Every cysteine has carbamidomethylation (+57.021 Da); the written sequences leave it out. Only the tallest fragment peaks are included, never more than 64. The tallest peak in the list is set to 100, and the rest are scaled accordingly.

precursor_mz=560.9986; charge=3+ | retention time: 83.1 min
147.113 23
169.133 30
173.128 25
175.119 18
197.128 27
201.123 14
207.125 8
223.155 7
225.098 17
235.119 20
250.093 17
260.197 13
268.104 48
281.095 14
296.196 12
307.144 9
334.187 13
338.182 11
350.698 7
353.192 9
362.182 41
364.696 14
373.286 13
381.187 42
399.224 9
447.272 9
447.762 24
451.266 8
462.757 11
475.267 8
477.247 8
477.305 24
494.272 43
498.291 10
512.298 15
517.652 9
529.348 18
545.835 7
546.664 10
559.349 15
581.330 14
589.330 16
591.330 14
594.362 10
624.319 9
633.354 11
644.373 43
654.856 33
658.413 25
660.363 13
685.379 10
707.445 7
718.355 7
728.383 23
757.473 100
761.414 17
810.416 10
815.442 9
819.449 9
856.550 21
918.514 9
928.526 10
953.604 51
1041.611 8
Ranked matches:
1) [+43.0058]-SHILPHPVVVADLLK [very strong, 99%]
Calculated mass: 1679.9723 Da
Precursor error: +1.0 ppm
From protein: Nucleolar pre-ribosomal-associated protein 1 (URB1, O60287)
Position in protein: 2127-2141
Measured neutral mass: 1679.974 Da
Stretches of unproven order: A11-D12
Peak identities: [(953.60, "y9"), (268.10, "b2"), (494.27, "b4"), (381.19, "b3"), (654.86, "b12++"), (169.13, "int. PV-CO"), (197.13, "int. PV"), (658.41, "y6"), (477.31, "y9++"), (147.11, "y1"), (728.38, "b6"), (856.55, "y8"), (235.12, "int. PH"), (250.09, "b2-H2O"), (559.35, "y5"), (364.70, "b6++"), (581.33, "int. PVVVAD"), (591.33, "b5"), (260.20, "y2"), (334.19, "int. HPV"), (296.20, "int. PVV"), (462.76, "b8++"), (594.36, "y11++"), (353.19, "a3"), (399.22, "int. VADL"), (517.65, "y14+++"), (207.13, "int. PH-CO"), (545.84, "y10++"), (707.45, "y13++")]

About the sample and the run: The sample was sourced from Homo sapiens. Conditions of this sample: strain: NB4; material: cells; medium: RPMI-1640; method: label-free nanoLC-MS/MS, Q Exactive, Top10 HCD. The digesting enzyme was trypsin. Fragmentation by HCD.